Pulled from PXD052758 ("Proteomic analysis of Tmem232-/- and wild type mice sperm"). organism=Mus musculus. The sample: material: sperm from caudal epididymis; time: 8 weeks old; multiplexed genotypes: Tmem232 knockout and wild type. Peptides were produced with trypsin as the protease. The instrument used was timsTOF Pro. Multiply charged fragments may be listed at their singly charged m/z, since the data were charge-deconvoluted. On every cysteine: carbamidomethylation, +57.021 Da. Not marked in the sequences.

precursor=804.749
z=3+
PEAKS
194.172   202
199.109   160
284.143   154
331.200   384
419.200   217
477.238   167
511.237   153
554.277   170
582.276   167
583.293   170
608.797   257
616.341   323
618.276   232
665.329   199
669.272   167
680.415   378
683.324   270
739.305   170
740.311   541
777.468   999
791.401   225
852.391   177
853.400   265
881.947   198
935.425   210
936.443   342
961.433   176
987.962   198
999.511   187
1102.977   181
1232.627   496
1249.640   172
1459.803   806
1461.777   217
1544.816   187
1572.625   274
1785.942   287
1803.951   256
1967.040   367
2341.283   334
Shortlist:
* APMFYEITPIQDQTPHLVSPK, 0.90
Mods: none | Chemical formula: C111H170N26O32S | Calculated monoisotopic mass: 2411.2195 Da | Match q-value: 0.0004 | Protein: Leucine rich repeat containing 37A (Lrrc37a, B1AWG4) | Residues: 1989-2009 | Stretches of unproven order: A1-T8, P9-T14, H16-V18, S19-K21
Fragment annotation:
331.20	y3
680.42	y6
777.47	y7
1459.80	y13
1232.63	y11-NH3
1785.94	y16-NH3